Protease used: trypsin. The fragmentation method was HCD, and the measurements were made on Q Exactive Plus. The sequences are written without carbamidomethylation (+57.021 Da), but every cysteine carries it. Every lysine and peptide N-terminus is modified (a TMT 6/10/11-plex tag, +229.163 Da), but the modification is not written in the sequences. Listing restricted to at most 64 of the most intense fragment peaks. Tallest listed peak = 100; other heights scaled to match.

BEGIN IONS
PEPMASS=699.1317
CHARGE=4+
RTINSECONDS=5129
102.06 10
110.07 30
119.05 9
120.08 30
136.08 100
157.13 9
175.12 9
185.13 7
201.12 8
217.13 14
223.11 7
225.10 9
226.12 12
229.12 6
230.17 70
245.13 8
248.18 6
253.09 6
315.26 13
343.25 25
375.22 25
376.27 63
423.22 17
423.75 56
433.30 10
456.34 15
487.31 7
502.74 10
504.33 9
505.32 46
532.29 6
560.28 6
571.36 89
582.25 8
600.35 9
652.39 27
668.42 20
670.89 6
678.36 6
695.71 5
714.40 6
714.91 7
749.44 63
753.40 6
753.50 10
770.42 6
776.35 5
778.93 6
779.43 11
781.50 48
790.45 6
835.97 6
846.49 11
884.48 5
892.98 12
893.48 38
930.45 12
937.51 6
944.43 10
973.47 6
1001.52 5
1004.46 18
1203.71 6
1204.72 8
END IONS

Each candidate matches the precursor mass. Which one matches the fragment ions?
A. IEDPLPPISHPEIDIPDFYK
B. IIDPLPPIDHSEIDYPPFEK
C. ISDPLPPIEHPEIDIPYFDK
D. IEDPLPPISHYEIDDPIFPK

Best fit: B
Matched b and y ions per candidate: 2 for A, 17 for B, 2 for C and 2 for D.

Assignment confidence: near certain, 99%
Annotated peaks: 136.08 imm Y, 571.36 b3+, 230.17 whole tag, 749.44 y4+, 376.27 y1+, 423.75 y5++, 781.50 b5+, 505.32 y2+, 120.08 imm F, 110.07 imm H, 652.39 y3+, 375.22 y4++, 343.25 b1+, 668.42 b4+, 423.22 int. DPLP, 456.34 b2+, 217.13 int. PF-CO, 315.26 a1+, 892.98 b14++, 779.43 b12++ isotope, 846.49 y5+, 753.50 a5+, 102.06 imm E, 225.10 int. HS, 1204.72 b9+ isotope, 245.13 int. PF, 201.12 int. ID-CO, 714.91 b11++ isotope, 487.31 y2-H2O+, 253.09 int. DH, 714.40 b11++, 670.89 b10++, 778.93 b12++, 229.12 int. ID, 560.28 int. PPIDH, 1203.71 b9+